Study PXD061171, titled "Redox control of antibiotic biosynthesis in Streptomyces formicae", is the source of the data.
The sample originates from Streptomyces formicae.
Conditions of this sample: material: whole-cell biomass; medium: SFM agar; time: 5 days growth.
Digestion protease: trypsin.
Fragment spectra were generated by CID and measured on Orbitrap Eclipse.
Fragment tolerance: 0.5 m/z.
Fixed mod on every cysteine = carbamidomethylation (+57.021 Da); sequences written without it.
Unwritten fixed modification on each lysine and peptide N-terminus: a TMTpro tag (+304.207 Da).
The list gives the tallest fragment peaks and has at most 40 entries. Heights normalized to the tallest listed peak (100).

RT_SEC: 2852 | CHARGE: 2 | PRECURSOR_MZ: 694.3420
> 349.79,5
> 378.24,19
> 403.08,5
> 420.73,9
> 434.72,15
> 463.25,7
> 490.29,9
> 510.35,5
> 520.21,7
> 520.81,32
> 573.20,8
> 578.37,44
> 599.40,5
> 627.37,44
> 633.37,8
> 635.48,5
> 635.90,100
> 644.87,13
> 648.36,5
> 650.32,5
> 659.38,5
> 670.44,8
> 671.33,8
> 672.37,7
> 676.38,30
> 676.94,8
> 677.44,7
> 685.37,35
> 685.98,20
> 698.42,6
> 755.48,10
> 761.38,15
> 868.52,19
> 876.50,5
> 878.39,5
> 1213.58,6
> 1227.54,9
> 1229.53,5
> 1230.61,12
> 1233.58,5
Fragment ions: 378.24 (b5^2), 434.72 (b6^2), 463.25 (y4), 490.29 (b2), 520.21 (y5), 520.81 (b8^2), 578.37 (b9^2), 599.40 (a3), 627.37 (b3), 633.37 (y6), 635.90 (b10^2), 670.44 (a4), 685.37 (prec-H2O^2), 698.42 (b4), 755.48 (b5), 761.38 (y8), 868.52 (b6)
Candidate sequences:
#1 ANHAGLGDDDV | firm, 99%
Modifications: only the fixed ones; Molecular formula: C51[13C]7H91N15[15N]2O22; Theoretical neutral mass: 1386.6700 Da; Mass error: -0.4 ppm; Backbone bonds with an ion: 9 of 10; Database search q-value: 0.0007; Measured neutral mass: 1386.669 Da; Cleavage: one end was not made by the enzyme; Order not fixed by the main ion series: A1-N2